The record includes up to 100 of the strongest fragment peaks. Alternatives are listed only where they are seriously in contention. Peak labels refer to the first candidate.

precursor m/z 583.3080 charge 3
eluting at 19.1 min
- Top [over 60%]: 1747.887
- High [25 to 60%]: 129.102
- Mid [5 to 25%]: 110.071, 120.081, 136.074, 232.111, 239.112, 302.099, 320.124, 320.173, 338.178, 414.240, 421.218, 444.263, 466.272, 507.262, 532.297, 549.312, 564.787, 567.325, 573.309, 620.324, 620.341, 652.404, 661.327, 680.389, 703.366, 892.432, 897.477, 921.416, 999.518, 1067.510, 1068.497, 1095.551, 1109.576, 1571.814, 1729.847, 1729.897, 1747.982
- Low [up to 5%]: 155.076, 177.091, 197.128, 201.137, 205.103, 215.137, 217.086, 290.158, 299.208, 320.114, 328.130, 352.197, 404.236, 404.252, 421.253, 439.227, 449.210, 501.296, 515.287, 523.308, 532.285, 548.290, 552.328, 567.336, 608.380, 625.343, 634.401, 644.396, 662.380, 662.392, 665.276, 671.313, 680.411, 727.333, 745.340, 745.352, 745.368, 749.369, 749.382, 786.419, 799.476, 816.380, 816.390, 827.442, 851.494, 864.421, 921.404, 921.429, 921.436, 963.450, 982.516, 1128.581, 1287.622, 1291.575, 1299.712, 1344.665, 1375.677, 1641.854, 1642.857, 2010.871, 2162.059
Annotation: {"120.081": "imm F", "466.272": "b4", "110.071": "imm H", "507.262": "y5", "999.518": "b9", "567.325": "b5", "620.341": "y6", "549.312": "b5-H2O", "302.099": "int GDE", "564.787": "b10^2", "444.263": "int LCKV", "1571.814": "b14", "320.124": "int FGD", "414.240": "b7^2", "1068.497": "y10", "439.227": "int SLHT", "749.382": "y7", "1642.857": "b15", "404.252": "y4", "1344.665": "b12", "982.516": "b9-NH3", "680.411": "b6", "786.419": "b14^2", "1128.581": "b10", "352.197": "int LHT", "299.208": "int KVA", "662.392": "b6-H2O", "921.436": "y9", "864.421": "y8"}
Best candidate: KSLHTLFGDELCKVAS
Match confidence: 99%
Modified residues: none
Mass error: +2.7 ppm
Matched intensity: 31%
Protein's organism: Bos taurus
Order not shown by the fragments: K1-H4, K13-V14

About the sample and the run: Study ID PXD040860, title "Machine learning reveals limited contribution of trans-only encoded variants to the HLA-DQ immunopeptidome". Sample species: Homo sapiens. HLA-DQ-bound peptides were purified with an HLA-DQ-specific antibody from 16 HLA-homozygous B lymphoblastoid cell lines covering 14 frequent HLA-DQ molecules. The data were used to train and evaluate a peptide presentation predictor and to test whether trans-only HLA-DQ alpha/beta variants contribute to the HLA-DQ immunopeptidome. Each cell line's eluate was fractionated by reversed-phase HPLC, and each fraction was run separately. Sample conditions: run type: fraction series; strain: IHW09061; material: HLA-homozygous B lymphoblastoid cells; medium: RPMI with 15% fetal bovine serum and sodium pyruvate; extract: HLA-DQ-bound peptides (SPVL3 antibody affinity eluate); fraction: RP-HPLC fraction 23. No protease digestion was performed before the peptides were measured. Instrument = TripleTOF 5600.